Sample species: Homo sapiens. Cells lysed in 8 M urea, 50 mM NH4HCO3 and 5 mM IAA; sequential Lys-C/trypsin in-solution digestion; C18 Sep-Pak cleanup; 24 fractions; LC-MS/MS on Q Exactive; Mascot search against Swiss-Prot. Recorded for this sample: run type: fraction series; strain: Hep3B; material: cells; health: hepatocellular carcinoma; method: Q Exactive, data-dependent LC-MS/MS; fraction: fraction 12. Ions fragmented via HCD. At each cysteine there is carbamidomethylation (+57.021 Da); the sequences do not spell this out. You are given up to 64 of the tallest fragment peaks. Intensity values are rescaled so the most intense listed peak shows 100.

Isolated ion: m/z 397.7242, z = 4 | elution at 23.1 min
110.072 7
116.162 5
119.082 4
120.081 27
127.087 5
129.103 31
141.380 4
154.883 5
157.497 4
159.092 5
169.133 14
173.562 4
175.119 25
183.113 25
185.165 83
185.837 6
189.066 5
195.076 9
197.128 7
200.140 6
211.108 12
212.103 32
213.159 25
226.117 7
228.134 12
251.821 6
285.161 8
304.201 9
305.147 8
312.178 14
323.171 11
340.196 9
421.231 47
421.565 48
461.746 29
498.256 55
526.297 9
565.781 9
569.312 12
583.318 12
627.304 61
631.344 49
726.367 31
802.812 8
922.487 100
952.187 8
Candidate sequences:
1. VLNPNKPVVEWHR | 0.99
Modifications: none
Chemical formula: C73H114N22O18
Theoretical neutral mass: 1586.8681 Da
Precursor mass error: -0.3 ppm
Bond coverage: 8 of 12
Protein: ADP-dependent glucokinase (ADPGK, Q9BRR6)
Stretches of unproven order: V1-L2, P4-K6, P7-V8
Peaks accounted for: 175.12 y1+, 312.18 y2+, 498.26 y3+, 627.30 y4+, 726.37 y5+, 922.49 y7+, 461.75 y7++, 631.34 y10++, 421.23 y10+++, 213.16 b2+, 305.15 y4-H2O++, 185.17 a2+, 169.13 PV-CO internal, 197.13 PV internal, 200.14 LN-CO internal, 212.10 NP internal, 228.13 LN internal, 340.20 PNK internal, 110.07 immonium H, 159.09 immonium W, 421.57 y10+++ isotope